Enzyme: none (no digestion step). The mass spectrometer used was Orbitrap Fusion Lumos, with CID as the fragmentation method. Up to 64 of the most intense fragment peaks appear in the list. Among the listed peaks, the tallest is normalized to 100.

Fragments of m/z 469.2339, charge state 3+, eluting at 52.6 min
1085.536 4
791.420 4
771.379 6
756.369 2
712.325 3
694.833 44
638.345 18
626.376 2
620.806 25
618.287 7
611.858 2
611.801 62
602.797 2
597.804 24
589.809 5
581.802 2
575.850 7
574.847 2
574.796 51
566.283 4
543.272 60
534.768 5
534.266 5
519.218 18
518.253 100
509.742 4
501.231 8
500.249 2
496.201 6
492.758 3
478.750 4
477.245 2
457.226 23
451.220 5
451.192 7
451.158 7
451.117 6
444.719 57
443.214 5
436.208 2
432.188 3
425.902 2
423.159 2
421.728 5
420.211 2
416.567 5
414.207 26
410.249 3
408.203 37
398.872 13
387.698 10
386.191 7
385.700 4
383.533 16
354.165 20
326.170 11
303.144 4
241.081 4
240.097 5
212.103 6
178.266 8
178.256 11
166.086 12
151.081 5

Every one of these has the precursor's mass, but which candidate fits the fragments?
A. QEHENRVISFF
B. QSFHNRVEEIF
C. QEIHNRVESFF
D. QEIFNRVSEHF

(D)

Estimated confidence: 0.99
What each peak is:
166.086: y1
303.144: y2
432.188: y3
519.218: y4
618.287: y5
387.698: y6^2
444.719: y7^2
574.796: y9^2
383.533: y9^3
620.806: b10^2
436.208: y7-17^2
509.742: y8-17^2
566.283: y9-17^2
240.097: b2-18
241.081: b2-17
354.165: b3-17
500.249: b4-18
501.231: b4-17
771.379: b6-17
385.700: b6-18^2
386.191: b6-17^2
478.750: b8-18^2
1085.536: b9-18
543.272: b9-18^2
611.801: b10-18^2